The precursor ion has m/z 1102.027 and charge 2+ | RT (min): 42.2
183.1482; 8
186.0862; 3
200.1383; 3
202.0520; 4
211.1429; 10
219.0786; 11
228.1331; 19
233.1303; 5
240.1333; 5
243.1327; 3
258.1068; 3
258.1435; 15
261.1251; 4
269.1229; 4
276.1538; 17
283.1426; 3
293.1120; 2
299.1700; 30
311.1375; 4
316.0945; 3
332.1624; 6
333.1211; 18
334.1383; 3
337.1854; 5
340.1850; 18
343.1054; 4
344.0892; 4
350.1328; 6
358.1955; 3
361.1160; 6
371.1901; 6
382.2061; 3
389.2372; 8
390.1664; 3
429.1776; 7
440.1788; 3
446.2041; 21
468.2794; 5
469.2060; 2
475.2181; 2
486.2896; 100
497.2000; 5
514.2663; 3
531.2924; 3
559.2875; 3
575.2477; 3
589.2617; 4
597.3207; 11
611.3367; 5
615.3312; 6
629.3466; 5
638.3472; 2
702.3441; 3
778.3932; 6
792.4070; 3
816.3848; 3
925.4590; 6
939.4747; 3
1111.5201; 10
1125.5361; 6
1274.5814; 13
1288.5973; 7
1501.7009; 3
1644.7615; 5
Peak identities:
- 276.1538: y2
- 389.2372: y3
- 486.2896: y4
- 615.3312: y5
- 778.3932: y6
- 925.4590: y7
- 1111.5201: y9
- 1274.5814: y10
- 1501.7009: y12
- 1644.7615: y13
- 228.1331: b2
- 299.1700: b3
- 446.2041: b4
- 559.2875: b5
- 702.3441: b6
- 816.3848: b7
- 258.1435: y2-H2O
- 468.2794: y4-H2O
- 597.3207: y5-H2O
- 382.2061: b4-CH4SO
- 429.1776: b4-NH3
- 638.3472: b6-CH4SO
- 200.1383: a2
- 531.2924: a5
- 183.1482: internal PL-CO
- 186.0862: internal NA
- 211.1429: internal PL
- 219.0786: internal AM(+15.99)
- 233.1303: internal M(+15.99)I-CO
- 243.1327: internal LE
- 258.1068: internal E(+14.02)N
- 261.1251: internal M(+15.99)I
- 283.1426: internal FY-CO
- 293.1120: internal YE
- 311.1375: internal FY
- 332.1624: internal AM(+15.99)I
- 333.1211: internal NAM(+15.99)
- 334.1383: internal GEF
- 340.1850: internal EPL
- 350.1328: internal YGE
- 371.1901: internal IE(+14.02)N
- 390.1664: internal YEP
- 440.1788: internal EFY
- 475.2181: internal AM(+15.99)IE(+14.02)
- 497.2000: internal YGEF
Best candidate: INAM(+15.99)IE(+14.02)NIYGEFYEPLEK, fairly high
Theoretical neutral mass: 2202.0555 Da
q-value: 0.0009
Source protein: Dipeptidyl-peptidase (Fjoh_0416, A5FMW8)
Location: 429-446
Protein's organism: Flavobacterium johnsoniae
Observed mass: 2202.039 Da
Residues the ladder does not order: I1-N2, G10-E11, E17-K18

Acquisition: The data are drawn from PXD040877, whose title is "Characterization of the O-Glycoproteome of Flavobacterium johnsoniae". Sample species: Flavobacterium johnsoniae UW101. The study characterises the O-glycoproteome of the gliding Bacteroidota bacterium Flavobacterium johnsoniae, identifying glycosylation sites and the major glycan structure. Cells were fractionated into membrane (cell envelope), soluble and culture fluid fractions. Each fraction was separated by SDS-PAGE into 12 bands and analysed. Sample conditions: strain: UW101; material: soluble fraction; extract: SDS-PAGE gel bands, trypsin digest. The digestion used trypsin. The mass spectrometer was Orbitrap Fusion Lumos.